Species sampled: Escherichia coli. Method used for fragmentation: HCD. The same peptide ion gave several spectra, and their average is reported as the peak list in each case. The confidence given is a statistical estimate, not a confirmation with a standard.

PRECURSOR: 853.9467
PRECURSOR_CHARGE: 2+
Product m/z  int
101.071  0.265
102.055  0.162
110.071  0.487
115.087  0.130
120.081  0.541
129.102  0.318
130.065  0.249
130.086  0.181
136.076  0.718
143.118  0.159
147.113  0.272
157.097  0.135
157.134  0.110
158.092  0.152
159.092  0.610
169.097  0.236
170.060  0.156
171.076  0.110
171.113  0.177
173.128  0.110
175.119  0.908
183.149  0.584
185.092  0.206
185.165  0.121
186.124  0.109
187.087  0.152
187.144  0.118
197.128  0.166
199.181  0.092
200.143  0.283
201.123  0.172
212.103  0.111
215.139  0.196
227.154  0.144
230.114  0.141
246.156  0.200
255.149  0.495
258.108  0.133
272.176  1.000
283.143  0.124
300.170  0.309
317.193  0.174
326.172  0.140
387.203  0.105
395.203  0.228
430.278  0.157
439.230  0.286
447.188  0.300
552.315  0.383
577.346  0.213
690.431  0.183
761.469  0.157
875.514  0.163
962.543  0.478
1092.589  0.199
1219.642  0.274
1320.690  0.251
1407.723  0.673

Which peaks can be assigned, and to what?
{"y1 +R": 175.119, "y2 +A": 246.156, "y3 +A": 317.193, "y4 +L": 430.278, "y5 +F": 577.346, "y6 +L": 690.431, "y7 +A": 761.469, "y8 +N": 875.514, "y9 +S": 962.543, "y11 +QE": 1219.642, "y12 +T": 1320.690, "y13 +S": 1407.723, "b2 +WL": 300.170, "b3 +S": 387.203, "y1-NH3": 158.092, "a2": 272.176, "int LS-CO": 173.128, "int LS": 201.123, "int TQ-H2O": 212.103, "int TQ": 230.114, "int QE": 258.108, "immonium Q": 101.071, "immonium E": 102.055, "immonium F": 120.081, "immonium W": 159.092}

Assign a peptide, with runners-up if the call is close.
WLSTQESNALFLAAR - near certain

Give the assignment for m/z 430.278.
The signal at m/z 430.278 is annotated y4: the last 4 residues (LAAR), charge 1+.

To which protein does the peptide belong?
Alpha-2-macroglobulin (yfhM, P76578), residues 1422 to 1436.

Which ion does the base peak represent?
The annotation at m/z 272.176 is a2, which stands for the first 2 residues (WL), charge 1+, minus CO.